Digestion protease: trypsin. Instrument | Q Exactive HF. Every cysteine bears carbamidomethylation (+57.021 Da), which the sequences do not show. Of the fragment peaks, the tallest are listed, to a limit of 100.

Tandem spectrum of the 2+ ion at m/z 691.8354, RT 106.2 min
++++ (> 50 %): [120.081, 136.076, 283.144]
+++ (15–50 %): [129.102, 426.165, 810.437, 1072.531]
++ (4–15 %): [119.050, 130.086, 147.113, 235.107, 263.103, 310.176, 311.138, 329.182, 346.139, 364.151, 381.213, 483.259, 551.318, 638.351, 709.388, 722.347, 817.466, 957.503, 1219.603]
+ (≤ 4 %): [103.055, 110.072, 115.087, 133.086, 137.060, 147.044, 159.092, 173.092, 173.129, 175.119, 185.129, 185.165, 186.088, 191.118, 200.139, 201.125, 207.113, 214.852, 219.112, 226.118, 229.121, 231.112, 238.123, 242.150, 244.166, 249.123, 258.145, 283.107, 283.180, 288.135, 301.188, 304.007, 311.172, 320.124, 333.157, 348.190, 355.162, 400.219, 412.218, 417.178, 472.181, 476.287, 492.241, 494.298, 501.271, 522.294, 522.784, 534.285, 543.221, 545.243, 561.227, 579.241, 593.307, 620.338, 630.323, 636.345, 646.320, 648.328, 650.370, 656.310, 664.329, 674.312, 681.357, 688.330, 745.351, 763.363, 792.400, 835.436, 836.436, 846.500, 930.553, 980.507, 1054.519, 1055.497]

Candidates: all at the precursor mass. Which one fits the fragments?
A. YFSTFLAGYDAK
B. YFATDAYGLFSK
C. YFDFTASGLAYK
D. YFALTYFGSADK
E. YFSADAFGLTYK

C, namely YFDFTASGLAYK.

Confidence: very high
Peak annotations: 136.076 (imm Y); 283.144 (a2); 120.081 (imm F); 1072.531 (y10); 810.437 (y8); 426.165 (b3); 129.102 (y1-H2O); 638.351 (y6); 709.388 (y7); 310.176 (y2); 957.503 (y9); 381.213 (y3); 311.138 (b2); 235.107 (internal AY); 147.113 (y1); 263.103 (internal FD); 551.318 (y5); 346.139 (internal DFT-H2O); 329.182 (internal ASGL); 130.086 (y1-NH3); 1219.603 (y11); 364.151 (internal DFT); 258.145 (internal SGL); 242.150 (internal GLA); 494.298 (y4); 1054.519 (y10-H2O); 207.113 (internal AY-CO); 185.129 (internal LA); 348.190 (internal LAY); 173.092 (internal TA); 476.287 (y4-H2O); 231.112 (internal FT-H2O); 620.338 (y6-H2O); 249.123 (internal FT)